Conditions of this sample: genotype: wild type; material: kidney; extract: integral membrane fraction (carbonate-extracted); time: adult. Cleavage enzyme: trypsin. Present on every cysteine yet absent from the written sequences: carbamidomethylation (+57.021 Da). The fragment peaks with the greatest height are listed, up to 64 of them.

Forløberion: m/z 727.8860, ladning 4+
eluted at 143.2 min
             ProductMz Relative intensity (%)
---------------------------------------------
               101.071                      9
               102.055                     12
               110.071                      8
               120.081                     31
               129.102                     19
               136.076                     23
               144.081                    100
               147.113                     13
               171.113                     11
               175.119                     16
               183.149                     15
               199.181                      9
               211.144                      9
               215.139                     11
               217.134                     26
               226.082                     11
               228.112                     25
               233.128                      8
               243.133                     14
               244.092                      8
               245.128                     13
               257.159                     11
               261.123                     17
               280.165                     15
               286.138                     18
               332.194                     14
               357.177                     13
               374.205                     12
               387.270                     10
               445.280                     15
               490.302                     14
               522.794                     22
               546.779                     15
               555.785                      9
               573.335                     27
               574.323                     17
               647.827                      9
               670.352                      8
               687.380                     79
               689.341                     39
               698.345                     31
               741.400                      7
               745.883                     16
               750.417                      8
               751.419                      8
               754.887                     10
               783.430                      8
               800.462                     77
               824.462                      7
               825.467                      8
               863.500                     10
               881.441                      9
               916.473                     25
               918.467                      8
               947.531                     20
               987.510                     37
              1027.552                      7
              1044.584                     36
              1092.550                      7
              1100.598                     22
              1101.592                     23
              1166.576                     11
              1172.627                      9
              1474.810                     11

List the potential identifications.
  LGDPAEYAHLVQTIIENPFLNGEVIR: 98%

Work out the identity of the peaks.
101.071 Imm-Q | 102.055 Imm-E | 110.071 Imm-H | 120.081 Imm-F | 136.076 Imm-Y | 171.113 b2 | 175.119 y1 | 215.139 internal-TI | 217.134 internal-PF-CO | 226.082 internal-EN-H2O | 243.133 internal-IE | 244.092 internal-EN | 245.128 internal-PF | 286.138 b3 | 357.177 internal-IEN | 387.270 y3 | 522.794 y9²⁺ | 573.335 y5 | 647.827 b12²⁺ | 670.352 y6-NH3 | 687.380 y6 | 689.341 b13-H2O²⁺ | 698.345 b13²⁺ | 745.883 b14-H2O²⁺ | 754.887 b14²⁺ | 783.430 y7-NH3 | 800.462 y7 | 947.531 y8 | 1027.552 y9-NH3 | 1044.584 y9 | 1166.576 b11